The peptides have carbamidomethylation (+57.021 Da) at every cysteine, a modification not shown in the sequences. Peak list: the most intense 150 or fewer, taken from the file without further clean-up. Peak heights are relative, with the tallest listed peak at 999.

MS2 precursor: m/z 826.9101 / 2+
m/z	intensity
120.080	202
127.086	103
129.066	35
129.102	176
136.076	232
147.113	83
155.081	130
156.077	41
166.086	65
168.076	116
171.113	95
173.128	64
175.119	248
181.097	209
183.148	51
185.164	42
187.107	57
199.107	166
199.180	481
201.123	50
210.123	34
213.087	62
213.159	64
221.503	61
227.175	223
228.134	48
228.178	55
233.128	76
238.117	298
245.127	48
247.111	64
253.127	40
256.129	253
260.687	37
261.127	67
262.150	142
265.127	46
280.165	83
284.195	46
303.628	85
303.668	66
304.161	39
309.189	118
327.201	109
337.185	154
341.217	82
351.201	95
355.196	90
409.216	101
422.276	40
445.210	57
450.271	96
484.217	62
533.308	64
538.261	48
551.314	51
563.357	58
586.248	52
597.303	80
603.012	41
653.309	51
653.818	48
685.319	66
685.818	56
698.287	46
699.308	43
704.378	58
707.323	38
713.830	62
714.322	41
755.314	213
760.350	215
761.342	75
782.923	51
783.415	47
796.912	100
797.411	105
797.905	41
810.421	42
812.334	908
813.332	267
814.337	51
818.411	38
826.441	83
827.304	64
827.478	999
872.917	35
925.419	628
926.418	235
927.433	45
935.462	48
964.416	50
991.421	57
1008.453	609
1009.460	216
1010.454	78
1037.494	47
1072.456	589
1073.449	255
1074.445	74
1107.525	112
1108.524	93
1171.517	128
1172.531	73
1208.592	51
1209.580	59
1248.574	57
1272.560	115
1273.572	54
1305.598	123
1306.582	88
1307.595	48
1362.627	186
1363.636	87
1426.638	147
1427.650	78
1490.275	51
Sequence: LLGPTVM[Oxidation]LGGCEFSR (99%)
Formula: C71H117N19O22S2 | Matched intensity: 56% | From protein: Protein KRI1 homolog (KRI1, Q8N9T8) | Organism: Homo sapiens | Stretches of unproven order: none
Assigned peaks: 120.080 (imm F), 127.086 (int(GP-CO)), 155.081 (int(GP)), 171.113 (int(LG)), 173.128 (int(TV-CO)), 175.119 (y1), 181.097 (int(PT-H2O)), 199.107 (int(PT)), 199.180 (a2), 201.123 (int(TV)), 227.175 (b2), 228.134 (int(LGG)), 228.178 (b2 iso1), 238.117 (int(GPT-H2O)), 245.127 (y2-NH3), 247.111 (int(VM[Oxidation])), 256.129 (int(GPT)), 261.127 (int(M[Oxidation]L)), 262.150 (y2), 284.195 (b3), 355.196 (int(GPTV)), 409.216 (y3), 445.210 (int(PTVM[Oxidation])), 538.261 (y4), 563.357 (b6-H2O), 685.319 (y12^2+), 685.818 (y12^2+ iso1), 698.287 (y5), 713.830 (y13^2+), 755.314 (y6), 812.334 (y7), 813.332 (y7 iso1), 814.337 (y7 iso2), 818.411 (parent-NH3^2+), 925.419 (y8), 926.418 (y8 iso1), 1008.453 (y9-CH4SO), 1009.460 (y9-CH4SO iso1), 1072.456 (y9), 1107.525 (y10-CH4SO), 1108.524 (y10-CH4SO iso1), 1171.517 (y10), 1272.560 (y11), 1273.572 (y11 iso1), 1426.638 (y13), 1427.650 (y13 iso1)

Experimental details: Organisms in this study: Caenorhabditis elegans and Homo sapiens. The sample was digested using trypsin. The spectra come from Q Exactive HF, and fragmentation was by HCD.